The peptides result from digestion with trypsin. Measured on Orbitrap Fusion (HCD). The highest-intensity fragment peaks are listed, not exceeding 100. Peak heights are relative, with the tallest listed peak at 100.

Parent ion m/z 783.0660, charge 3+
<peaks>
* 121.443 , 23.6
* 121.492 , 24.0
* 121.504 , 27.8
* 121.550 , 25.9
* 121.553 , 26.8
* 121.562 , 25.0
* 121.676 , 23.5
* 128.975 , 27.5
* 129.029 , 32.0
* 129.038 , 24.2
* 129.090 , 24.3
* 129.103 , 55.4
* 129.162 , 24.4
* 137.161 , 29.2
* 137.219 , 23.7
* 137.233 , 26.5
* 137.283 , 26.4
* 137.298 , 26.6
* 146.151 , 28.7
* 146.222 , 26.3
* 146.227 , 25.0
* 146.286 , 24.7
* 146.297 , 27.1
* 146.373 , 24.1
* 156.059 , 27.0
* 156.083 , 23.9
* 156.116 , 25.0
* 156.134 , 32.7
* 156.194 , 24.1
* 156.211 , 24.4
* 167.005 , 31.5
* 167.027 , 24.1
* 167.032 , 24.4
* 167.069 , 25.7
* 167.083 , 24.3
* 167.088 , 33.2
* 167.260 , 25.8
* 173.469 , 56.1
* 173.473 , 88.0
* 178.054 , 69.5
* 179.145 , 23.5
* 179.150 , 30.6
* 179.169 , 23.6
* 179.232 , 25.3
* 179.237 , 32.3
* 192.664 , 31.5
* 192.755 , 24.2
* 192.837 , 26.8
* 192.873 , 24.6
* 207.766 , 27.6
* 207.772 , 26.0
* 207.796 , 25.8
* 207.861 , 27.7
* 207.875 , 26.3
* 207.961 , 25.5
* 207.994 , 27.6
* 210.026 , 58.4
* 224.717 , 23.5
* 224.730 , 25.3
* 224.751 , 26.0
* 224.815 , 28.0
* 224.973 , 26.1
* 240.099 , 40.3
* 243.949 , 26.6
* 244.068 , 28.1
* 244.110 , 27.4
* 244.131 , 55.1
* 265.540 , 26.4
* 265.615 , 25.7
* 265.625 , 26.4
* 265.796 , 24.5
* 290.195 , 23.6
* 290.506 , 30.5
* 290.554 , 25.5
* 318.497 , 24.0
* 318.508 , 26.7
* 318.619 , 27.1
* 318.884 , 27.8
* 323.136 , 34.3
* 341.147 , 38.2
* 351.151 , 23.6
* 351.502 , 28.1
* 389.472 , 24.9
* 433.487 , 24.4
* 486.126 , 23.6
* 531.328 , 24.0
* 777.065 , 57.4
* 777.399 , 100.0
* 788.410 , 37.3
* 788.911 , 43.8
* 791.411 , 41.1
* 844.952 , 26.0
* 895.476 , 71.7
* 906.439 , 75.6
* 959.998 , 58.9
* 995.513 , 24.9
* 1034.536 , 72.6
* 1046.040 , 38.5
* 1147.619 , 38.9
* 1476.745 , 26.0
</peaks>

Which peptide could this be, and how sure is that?
QQTAETLVDDVIKDMEGLSVR
Conf.: firm, 99%
Lower-ranked matches: nothing close

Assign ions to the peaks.
531.328  y_5
791.411  y_7 +ME
906.439  y_8 +D
1034.536  y_9 +K
1147.619  y_10 +I
1476.745  y_13 +DDV
788.410  y_14^2 +V
844.952  y_15^2 +L
895.476  y_16^2 +T
959.998  y_17^2 +E
995.513  y_18^2 +A
1046.040  y_19^2 +T
240.099  b_2-NH3
341.147  b_3-NH3
777.065  precursor-H2O^3
777.399  precursor-NH3^3
788.911  y_14^2 iso1

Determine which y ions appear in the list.
y5, y7, y8, y9, y10, y13, y14, y15, y16, y17, y18 and y19.